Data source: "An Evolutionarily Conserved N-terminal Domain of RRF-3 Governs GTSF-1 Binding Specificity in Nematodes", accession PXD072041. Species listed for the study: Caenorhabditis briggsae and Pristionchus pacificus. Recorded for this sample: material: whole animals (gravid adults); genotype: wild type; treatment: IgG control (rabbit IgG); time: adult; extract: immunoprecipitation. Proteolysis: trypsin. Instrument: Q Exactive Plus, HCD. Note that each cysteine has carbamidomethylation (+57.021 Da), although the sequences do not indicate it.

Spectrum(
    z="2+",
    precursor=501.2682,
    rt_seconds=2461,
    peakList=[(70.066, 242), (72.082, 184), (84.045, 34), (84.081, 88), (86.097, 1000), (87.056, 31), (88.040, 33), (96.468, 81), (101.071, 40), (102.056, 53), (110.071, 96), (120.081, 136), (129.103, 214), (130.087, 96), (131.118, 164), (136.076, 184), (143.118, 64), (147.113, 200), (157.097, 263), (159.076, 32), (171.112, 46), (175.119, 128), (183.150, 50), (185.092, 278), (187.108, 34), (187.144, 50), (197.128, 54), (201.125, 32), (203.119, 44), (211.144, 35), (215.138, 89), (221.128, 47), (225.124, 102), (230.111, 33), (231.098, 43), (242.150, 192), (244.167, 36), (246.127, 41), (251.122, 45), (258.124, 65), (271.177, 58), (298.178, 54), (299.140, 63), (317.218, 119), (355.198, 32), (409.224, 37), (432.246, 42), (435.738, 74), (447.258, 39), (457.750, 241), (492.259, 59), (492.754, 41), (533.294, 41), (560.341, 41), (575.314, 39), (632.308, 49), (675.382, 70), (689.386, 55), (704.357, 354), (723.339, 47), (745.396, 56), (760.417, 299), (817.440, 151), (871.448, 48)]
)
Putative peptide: SPLGNTN[Deamidated]GIK
Certainty: almost certain, 99%
Modifications: deamidation on N7; Molecular formula: C42H72N12O16; Theoretical neutral mass: 1000.5189 Da; Error: +2.9 ppm; Intensity explained: 56%; Bonds covered: 8 of 9; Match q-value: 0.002; Observed mass: 1000.522 Da; Residues the ladder does not order: G8-I9
Ion assignments: 86.097 (imm L/I), 704.357 (y7+), 185.092 (b2+), 157.097 (a2+), 70.066 (imm P), 457.750 (y9++), 129.103 (y1-H2O+), 147.113 (y1+), 817.440 (y8+), 317.218 (y3+), 130.087 (y1-NH3+), 84.081 (imm K-NH3), 143.118 (internal LG-CO), 492.259 (precursor-H2O++), 298.178 (b3+), 183.150 (internal PL-CO), 171.112 (internal LG), 432.246 (y4+), 533.294 (y5+), 492.754 (precursor-NH3++), 409.224 (y8++), 211.144 (internal PL), 355.198 (b4+), 87.056 (imm N)